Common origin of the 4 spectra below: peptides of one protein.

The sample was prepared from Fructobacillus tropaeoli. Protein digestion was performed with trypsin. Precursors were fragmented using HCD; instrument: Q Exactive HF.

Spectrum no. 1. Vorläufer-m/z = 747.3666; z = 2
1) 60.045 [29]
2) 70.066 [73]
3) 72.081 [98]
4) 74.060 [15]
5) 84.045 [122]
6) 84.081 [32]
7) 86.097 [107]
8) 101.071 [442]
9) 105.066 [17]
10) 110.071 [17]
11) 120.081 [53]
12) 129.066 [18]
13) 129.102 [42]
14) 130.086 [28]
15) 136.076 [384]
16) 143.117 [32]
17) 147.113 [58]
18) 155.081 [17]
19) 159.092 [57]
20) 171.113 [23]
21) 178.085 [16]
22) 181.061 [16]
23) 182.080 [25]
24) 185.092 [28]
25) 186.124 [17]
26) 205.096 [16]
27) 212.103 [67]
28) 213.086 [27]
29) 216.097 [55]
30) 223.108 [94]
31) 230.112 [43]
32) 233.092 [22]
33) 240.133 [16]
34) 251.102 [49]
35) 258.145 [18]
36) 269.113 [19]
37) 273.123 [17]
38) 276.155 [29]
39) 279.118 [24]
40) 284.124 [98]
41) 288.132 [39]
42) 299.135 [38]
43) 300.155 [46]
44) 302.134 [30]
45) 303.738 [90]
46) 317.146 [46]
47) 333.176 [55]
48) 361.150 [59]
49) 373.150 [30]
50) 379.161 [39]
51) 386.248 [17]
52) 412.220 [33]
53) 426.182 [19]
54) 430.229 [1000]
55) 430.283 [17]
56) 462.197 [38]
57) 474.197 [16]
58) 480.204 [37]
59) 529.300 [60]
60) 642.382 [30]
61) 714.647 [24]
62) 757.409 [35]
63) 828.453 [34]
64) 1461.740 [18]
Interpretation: YSQTWADIVPGEK
Assignment confidence: 0.99
Lower-ranked matches: none in contention
What each peak is:
* 60.045 = imm(S)
* 70.066 = imm(P)
* 72.081 = imm(V)
* 74.060 = imm(T)
* 84.045 = imm(E-H2O)
* 84.081 = imm(K-NH3)
* 86.097 = imm(L/I)
* 101.071 = imm(Q)
* 129.102 = y1-H2O
* 130.086 = y1-NH3
* 136.076 = imm(Y)
* 147.113 = y1
* 155.081 = internal PG
* 159.092 = imm(W)
* 212.103 = internal QT-H2O
* 216.097 = internal SQ
* 223.108 = a2
* 230.112 = internal QT
* 233.092 = b2-H2O
* 251.102 = b2
* 258.145 = y2-H2O
* 276.155 = y2
* 284.124 = internal PGE
* 288.132 = internal TW
* 299.135 = internal SQT-H2O
* 300.155 = internal ADI
* 317.146 = internal SQT
* 333.176 = y3
* 361.150 = b3-H2O
* 373.150 = internal WAD
* 379.161 = b3
* 412.220 = y4-H2O
* 430.229 = y4
* 462.197 = b4-H2O
* 474.197 = internal TWAD
* 480.204 = b4
* 529.300 = y5
* 642.382 = y6
* 757.409 = y7
* 828.453 = y8

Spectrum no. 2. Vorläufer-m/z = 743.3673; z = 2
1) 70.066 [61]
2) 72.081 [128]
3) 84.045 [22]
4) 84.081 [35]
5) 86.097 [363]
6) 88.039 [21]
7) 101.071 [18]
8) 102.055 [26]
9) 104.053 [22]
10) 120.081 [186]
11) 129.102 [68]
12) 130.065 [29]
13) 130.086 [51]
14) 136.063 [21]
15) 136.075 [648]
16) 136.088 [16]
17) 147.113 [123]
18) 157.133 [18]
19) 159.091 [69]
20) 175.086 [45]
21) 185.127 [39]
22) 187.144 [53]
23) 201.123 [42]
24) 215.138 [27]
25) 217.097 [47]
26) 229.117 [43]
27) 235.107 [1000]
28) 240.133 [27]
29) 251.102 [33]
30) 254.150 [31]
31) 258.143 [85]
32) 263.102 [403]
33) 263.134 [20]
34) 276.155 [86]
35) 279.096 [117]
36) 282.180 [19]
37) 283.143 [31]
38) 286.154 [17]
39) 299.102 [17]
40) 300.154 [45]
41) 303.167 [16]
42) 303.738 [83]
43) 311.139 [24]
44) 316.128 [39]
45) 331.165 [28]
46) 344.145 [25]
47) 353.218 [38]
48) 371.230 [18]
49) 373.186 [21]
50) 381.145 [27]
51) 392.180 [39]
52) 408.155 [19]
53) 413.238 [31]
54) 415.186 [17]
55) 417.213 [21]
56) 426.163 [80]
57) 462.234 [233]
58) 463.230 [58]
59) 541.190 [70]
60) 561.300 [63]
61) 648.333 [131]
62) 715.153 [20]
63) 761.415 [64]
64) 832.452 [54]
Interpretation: DFYDLALSVWEK
Assignment confidence: 0.99
Lower-ranked matches: none in contention
What each peak is:
* 72.081 = imm(V)
* 84.045 = imm(E-H2O)
* 84.081 = imm(K-NH3)
* 86.097 = imm(L/I)
* 88.039 = a1
* 102.055 = imm(E)
* 120.081 = imm(F)
* 129.102 = y1-H2O
* 130.086 = y1-NH3
* 136.075 = imm(Y)
* 147.113 = y1
* 157.133 = internal LA-CO
* 159.091 = imm(W)
* 185.127 = internal LA
* 201.123 = internal LS
* 229.117 = internal DL
* 235.107 = a2
* 251.102 = internal YD-CO
* 258.143 = y2-H2O
* 263.102 = b2
* 276.155 = y2
* 279.096 = internal YD
* 283.143 = internal FY-CO
* 286.154 = internal VW
* 300.154 = internal DLA
* 311.139 = internal FY
* 316.128 = internal WE
* 371.230 = internal ALSV
* 373.186 = internal SVW
* 392.180 = internal YDL
* 408.155 = b3-H2O
* 413.238 = internal DLAL
* 426.163 = b3
* 462.234 = y3
* 541.190 = b4
* 561.300 = y4
* 648.333 = y5
* 761.415 = y6
* 832.452 = y7

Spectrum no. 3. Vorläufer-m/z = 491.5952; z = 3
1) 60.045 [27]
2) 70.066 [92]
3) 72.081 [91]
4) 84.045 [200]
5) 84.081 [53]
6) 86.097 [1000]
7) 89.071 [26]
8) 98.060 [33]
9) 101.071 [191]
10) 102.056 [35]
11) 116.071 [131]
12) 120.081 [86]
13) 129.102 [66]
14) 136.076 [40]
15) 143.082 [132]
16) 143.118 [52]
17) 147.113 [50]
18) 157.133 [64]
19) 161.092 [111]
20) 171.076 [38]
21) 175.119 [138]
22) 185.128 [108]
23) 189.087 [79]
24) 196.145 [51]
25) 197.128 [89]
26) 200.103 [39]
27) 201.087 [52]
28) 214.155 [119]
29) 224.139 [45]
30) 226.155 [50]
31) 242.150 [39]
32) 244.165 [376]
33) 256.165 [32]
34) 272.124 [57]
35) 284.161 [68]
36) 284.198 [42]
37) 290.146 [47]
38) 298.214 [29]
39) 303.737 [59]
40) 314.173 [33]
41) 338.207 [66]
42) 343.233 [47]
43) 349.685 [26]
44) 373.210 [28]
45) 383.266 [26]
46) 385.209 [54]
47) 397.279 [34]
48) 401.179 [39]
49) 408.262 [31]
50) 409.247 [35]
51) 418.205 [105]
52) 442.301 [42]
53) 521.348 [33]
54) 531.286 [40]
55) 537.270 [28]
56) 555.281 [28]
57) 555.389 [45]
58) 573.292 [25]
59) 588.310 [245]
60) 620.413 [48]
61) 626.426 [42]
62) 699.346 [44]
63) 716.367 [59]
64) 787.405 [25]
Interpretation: STLAAELAQGLQDR
Assignment confidence: 0.99
Lower-ranked matches: none in contention
What each peak is:
* 60.045 = a1
* 84.045 = imm(E-H2O)
* 86.097 = imm(L/I)
* 101.071 = imm(Q)
* 102.056 = imm(E)
* 143.082 = internal AA
* 157.133 = internal LA-CO
* 161.092 = a2
* 171.076 = b2-H2O
* 175.119 = y1
* 185.128 = internal LA
* 189.087 = b2
* 200.103 = internal AQ
* 201.087 = internal AE
* 256.165 = internal LAA
* 272.124 = internal AAE
* 284.161 = b3-H2O
* 290.146 = y2
* 314.173 = internal AEL
* 349.685 = y6-H2O++
* 373.210 = b4
* 385.209 = internal LAAE
* 401.179 = y3-NH3
* 418.205 = y3
* 531.286 = y4
* 555.281 = b6-H2O
* 573.292 = b6
* 588.310 = y5
* 699.346 = y6-NH3
* 716.367 = y6
* 787.405 = y7
Probable second peptide in the scan: QLLAIVVPK (2+), giving y1 147.113, b2 242.150, y2 244.165, y3 343.233, y4 442.301, y5 555.389, y6 626.426

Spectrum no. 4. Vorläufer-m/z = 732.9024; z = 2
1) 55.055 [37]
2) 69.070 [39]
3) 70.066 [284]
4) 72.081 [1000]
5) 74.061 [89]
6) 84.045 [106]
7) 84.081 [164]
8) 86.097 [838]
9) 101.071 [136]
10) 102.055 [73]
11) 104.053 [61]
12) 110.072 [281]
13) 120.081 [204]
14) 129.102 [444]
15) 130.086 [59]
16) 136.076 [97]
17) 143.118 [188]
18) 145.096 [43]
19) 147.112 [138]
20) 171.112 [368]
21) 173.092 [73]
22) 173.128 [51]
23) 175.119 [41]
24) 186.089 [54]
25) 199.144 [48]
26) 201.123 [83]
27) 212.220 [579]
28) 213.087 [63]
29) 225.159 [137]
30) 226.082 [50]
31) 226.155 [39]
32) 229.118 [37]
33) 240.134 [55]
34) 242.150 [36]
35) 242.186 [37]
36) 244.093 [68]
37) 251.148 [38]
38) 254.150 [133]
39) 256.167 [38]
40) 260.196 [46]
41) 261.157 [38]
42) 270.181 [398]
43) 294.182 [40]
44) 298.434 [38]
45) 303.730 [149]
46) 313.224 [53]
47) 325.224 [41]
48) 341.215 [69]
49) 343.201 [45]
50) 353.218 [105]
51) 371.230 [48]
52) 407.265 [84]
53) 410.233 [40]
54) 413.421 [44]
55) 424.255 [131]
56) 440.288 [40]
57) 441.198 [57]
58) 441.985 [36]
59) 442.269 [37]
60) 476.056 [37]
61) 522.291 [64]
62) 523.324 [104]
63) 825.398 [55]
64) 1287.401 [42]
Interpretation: GLVATVVSTDDFLK
Assignment confidence: 0.99
Lower-ranked matches: none in contention
What each peak is:
* 72.081 = imm(V)
* 74.061 = imm(T)
* 84.081 = imm(K-NH3)
* 86.097 = imm(L/I)
* 120.081 = imm(F)
* 129.102 = y1-H2O
* 130.086 = y1-NH3
* 143.118 = a2
* 145.096 = internal AT-CO
* 147.112 = y1
* 171.112 = b2
* 173.092 = internal AT
* 173.128 = internal TV-CO
* 199.144 = internal VV
* 201.123 = internal TV
* 242.186 = a3
* 260.196 = y2
* 261.157 = internal FL
* 270.181 = b3
* 313.224 = a4
* 341.215 = b4
* 371.230 = internal VATV
* 407.265 = y3
* 424.255 = b5-H2O
* 442.269 = b5
* 522.291 = y4
* 523.324 = b6-H2O
* 825.398 = y7

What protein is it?
Panthothenate kinase (CoaA) (FTRO_0070420, A0A3F3HG69).

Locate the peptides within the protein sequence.
STLAAELAQGLQDR (30-43), GLVATVVSTDDFLK (44-57), YSQTWADIVPGEK (101-113), DFYDLALSVWEK (183-194).

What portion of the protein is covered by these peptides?
The coverage comes to 53 of 234 residues, or 23%.